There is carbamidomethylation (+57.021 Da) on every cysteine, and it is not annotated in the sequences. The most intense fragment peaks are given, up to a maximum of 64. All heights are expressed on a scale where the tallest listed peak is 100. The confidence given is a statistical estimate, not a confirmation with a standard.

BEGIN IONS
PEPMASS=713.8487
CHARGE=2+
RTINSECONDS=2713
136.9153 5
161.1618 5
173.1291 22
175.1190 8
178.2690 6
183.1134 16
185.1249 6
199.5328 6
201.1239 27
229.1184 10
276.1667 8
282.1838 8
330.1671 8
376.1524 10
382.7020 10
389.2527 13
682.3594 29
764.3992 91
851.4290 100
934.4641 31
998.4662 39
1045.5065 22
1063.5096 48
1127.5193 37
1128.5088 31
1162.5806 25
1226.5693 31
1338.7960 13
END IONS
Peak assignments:
175.1190  y1
276.1667  y2
389.2527  y3
764.3992  y6
382.7020  y6^2+
851.4290  y7
998.4662  y8
1127.5193  y9
1226.5693  y10
201.1239  b2
934.4641  y8-CH4SO
1063.5096  y9-CH4SO
1162.5806  y10-CH4SO
183.1134  b2-H2O
282.1838  b3-H2O
173.1291  a2
229.1184  int VE
330.1671  int TVE
376.1524  int VEM[Oxidation]
Best match: VTVEM[Oxidation]SPYDLTR
Estimated confidence: 0.99
Modified residues: oxidation on M5 | Theoretical neutral mass: 1425.6810 Da | Precursor error: +1.3 ppm | Matched intensity: 81% | From protein: Translation initiation factor IF-1 (infA, P65118) | Order taken from the database: V1-T2, P7-D9

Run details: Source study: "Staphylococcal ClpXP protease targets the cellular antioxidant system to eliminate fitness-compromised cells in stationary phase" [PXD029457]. Source organism: Staphylococcus aureus. Digestion protease: trypsin. The measurements were made on Orbitrap Fusion Lumos.